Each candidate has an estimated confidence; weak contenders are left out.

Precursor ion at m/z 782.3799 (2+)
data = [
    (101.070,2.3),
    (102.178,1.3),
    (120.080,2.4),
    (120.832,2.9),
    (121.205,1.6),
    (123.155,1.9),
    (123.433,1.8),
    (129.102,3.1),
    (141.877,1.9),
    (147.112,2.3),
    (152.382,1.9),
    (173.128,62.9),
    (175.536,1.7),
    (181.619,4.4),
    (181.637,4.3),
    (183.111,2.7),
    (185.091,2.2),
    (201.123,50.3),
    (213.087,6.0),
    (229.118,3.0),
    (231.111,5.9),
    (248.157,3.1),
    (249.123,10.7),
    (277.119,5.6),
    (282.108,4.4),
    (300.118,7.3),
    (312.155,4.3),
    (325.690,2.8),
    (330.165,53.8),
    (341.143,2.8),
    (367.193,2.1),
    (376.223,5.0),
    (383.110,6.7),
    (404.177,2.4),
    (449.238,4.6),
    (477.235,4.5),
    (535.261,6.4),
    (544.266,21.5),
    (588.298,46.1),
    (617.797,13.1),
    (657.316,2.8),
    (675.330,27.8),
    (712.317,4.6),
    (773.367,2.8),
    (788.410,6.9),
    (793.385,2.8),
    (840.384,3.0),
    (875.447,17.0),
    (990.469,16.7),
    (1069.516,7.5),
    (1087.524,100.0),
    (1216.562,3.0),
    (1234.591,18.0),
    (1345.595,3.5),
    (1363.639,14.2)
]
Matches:
* TVEFPDSLSPDQTK	confident, 99%
Modifications: none | Calculated monoisotopic mass: 1562.7464 Da | Share of listed intensity explained: 90% | Backbone bonds with an ion: 11 of 13 | Measured neutral mass: 1562.745 Da | Cleavage: one end was not made by the enzyme
Fragment matches: 147.112 is y1 | 248.157 is y2 | 376.223 is y3 | 588.298 is y5 | 675.330 is y6 | 788.410 is y7 | 875.447 is y8 | 990.469 is y9 | 1087.524 is y10 | 544.266 is y10++ | 1234.591 is y11 | 617.797 is y11++ | 1363.639 is y12 | 201.123 is b2 | 330.165 is b3 | 477.235 is b4 | 129.102 is y1-H2O | 657.316 is y6-H2O | 1069.516 is y10-H2O | 535.261 is y10-H2O++ | 183.111 is b2-H2O | 312.155 is b3-H2O | 173.128 is a2 | 449.238 is a4 | 773.367 is precursor-H2O++ | 185.091 is SP internal | 213.087 is PD internal | 229.118 is VE internal | 249.123 is EF-CO internal | 277.119 is EF internal | 282.108 is PDS-H2O internal | 300.118 is PDS internal | 341.143 is PDQ internal | 101.070 is immonium Q | 120.080 is immonium F

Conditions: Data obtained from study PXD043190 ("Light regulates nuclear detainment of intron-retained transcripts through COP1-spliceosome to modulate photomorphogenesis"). The sample material stems from Arabidopsis thaliana. The study asks how light and the E3 ligase COP1 control intron retention and nuclear detainment of intron-retained transcripts through the spliceosome during Arabidopsis seedling photomorphogenesis. For this proteomics part, tagged dominant cop1-6 suppressor proteins (DCS1–DCS6) were immunoprecipitated from overexpression lines, and co-purified proteins were identified to define the DCS interactomes and their links to the spliceosome. Digestion was done with trypsin. The mass spectrometer used was Orbitrap Fusion, with HCD as the fragmentation method.